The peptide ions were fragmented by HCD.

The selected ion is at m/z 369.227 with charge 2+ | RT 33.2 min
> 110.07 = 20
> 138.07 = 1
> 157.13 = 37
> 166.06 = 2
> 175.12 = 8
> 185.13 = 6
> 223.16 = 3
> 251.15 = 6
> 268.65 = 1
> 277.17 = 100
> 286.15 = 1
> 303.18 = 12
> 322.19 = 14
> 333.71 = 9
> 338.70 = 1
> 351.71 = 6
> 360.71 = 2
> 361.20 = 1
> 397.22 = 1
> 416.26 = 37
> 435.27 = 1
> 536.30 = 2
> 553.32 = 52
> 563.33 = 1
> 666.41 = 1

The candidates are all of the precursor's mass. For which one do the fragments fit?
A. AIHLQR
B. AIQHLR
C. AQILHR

Choice A, AIHLQR. Totals of matched b and y ions: 11 for A, 7 for B and 4 for C.

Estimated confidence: highly likely
Interpreted peaks: 175.12 = y1; 303.18 = y2; 416.26 = y3; 553.32 = y4; 277.17 = y4++; 666.41 = y5; 333.71 = y5++; 185.13 = b2; 322.19 = b3; 435.27 = b4; 563.33 = b5; 286.15 = y2-NH3; 536.30 = y4-NH3; 268.65 = y4-NH3++; 157.13 = a2; 360.71 = p-NH3++; 223.16 = int IH-CO; 251.15 = int IH; 110.07 = imm H